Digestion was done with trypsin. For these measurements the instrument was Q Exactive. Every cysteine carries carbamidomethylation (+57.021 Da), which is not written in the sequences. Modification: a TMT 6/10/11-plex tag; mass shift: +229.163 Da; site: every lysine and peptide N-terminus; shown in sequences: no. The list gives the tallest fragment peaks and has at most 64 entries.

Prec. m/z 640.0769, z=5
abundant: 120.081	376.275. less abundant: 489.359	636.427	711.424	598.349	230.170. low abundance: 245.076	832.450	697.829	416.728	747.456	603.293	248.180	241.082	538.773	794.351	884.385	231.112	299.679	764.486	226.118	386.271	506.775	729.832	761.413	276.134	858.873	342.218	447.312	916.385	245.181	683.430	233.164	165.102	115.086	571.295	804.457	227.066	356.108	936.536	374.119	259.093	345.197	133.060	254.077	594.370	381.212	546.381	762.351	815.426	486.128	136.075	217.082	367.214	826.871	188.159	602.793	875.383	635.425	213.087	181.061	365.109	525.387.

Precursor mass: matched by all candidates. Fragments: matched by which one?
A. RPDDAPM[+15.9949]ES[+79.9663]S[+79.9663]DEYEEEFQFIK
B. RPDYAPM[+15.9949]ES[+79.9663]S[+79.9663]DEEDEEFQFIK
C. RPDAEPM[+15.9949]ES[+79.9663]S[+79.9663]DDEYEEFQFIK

Answer: B
Match counts for b and y ions: 8 for A, 14 for B and 8 for C.

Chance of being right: 99%
Interpreted peaks: y1 = 376.275; y2 = 489.359; y2++ = 245.181; y3 = 636.427; y4 = 764.486; b1 = 386.271; b3 = 598.349; b3++ = 299.679; b4 = 761.413; b4++ = 381.212; b5 = 832.450; b5++ = 416.728; b7++ = 538.773; b8++ = 603.293; y4-NH3 = 747.456; b5-NH3 = 815.426; a5 = 804.457; internal PD = 213.087; internal DE-CO = 217.082; internal DE-H2O = 227.066; internal EE-H2O = 241.082; internal DE = 245.076; internal EE = 259.093; internal FQ = 276.134; internal DEE-H2O = 356.108; internal DEE = 374.119; immonium F = 120.081; immonium Y = 136.075; whole tag = 230.170